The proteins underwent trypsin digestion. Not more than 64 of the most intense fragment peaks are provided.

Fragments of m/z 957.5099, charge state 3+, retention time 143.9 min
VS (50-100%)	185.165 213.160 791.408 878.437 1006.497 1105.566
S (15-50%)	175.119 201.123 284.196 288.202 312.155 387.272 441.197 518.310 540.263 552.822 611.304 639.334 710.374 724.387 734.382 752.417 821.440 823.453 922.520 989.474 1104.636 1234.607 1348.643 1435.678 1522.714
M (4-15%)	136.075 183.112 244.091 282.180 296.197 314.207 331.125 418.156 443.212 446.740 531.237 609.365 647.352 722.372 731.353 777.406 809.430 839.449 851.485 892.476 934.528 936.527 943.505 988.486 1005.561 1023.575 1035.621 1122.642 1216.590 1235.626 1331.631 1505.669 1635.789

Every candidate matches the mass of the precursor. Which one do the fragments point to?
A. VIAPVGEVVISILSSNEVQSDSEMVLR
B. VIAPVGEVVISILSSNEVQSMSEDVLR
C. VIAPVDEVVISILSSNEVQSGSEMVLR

Answer: C

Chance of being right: 0.99
Fragment ions: 175.119 is y1; 288.202 is y2; 387.272 is y3; 518.310 is y4; 647.352 is y5; 734.382 is y6; 791.408 is y7; 878.437 is y8; 1006.497 is y9; 1105.566 is y10; 1234.607 is y11; 1348.643 is y12; 1435.678 is y13; 1522.714 is y14; 1635.789 is y15; 213.160 is b2; 284.196 is b3; 724.387 is b7; 823.453 is b8; 922.520 is b9; 1122.642 is b11; 988.486 is y9-H2O; 989.474 is y9-NH3; 1216.590 is y11-H2O; 1331.631 is y12-NH3; 1104.636 is b11-H2O; 185.165 is a2; 183.112 is int. IS-H2O; 201.123 is int. IS; 244.091 is int. NE; 282.180 is int. IAP; 296.197 is int. ISI-H2O; 312.155 is int. PVD; 314.207 is int. ISI; 331.125 is int. SNE; 418.156 is int. SSNE; 441.197 is int. PVDE; 443.212 is int. VDEV; 540.263 is int. PVDEV; 639.334 is int. PVDEVV